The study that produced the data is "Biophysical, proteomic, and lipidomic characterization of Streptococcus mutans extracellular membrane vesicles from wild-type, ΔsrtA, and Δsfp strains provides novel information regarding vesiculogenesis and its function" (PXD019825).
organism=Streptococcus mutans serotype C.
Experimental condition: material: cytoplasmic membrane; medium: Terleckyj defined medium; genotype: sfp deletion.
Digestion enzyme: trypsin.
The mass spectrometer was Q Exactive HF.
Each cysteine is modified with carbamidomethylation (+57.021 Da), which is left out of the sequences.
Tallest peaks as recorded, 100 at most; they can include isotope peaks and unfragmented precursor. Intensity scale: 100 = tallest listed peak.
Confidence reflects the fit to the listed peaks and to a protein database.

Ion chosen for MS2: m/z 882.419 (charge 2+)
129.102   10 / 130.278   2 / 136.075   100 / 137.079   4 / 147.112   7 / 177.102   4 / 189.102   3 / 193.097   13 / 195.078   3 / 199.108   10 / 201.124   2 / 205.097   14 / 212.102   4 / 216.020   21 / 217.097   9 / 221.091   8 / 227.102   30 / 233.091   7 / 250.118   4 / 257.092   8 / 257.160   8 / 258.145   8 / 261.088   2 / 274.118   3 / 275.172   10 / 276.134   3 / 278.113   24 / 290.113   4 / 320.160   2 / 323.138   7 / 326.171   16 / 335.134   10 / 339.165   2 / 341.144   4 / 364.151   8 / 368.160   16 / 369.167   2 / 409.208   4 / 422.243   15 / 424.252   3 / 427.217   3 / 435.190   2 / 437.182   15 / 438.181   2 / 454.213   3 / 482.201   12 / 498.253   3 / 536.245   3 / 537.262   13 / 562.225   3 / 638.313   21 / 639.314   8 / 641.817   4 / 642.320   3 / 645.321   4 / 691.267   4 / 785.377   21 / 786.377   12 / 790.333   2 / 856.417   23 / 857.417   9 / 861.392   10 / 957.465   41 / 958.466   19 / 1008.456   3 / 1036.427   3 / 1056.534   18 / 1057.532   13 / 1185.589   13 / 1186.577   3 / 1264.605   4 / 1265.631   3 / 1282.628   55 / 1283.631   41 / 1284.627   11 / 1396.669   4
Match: FGYNPEVTAFTDFQK
Assignment confidence: high
Not ruled out: -
Chemical formula: C83H114N18O25; Cleavages seen: 12 of 14; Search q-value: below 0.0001
Marked peaks:
ion	m/z
y1-H2O	129.102
imm. Y	136.075
imm. Y+i	137.079
y1	147.112
a2	177.102
int. GY-CO	193.097
int. PE-CO	199.108
int. VT	201.124
b2	205.097
int. NP	212.102
int. GY	221.091
int. PE	227.102
int. YN-CO	250.118
y2-H2O	257.160
y2-NH3	258.145
y2	275.172
int. FQ	276.134
int. YN	278.113
int. TAF	320.160
int. PEV	326.171
int. GYN	335.134
int. NPE	341.144
int. FTD	364.151
b3	368.160
b3+i	369.167
y3	422.243
int. PEVT	427.217
b4	482.201
int. PEVTA	498.253
y4	537.262
b5-NH3	562.225
y5	638.313
y5+i	639.314
y11²⁺	641.817
y11²⁺+i	642.320
int. PEVTAF	645.321
b6-NH3	691.267
y6	785.377
y6+i	786.377
b7-NH3	790.333
y7	856.417
y7+i	857.417
y8	957.465
y8+i	958.466
y9	1056.534
y9+i	1057.532
y11	1282.628
y11+i	1283.631
y11+2i	1284.627
y12	1396.669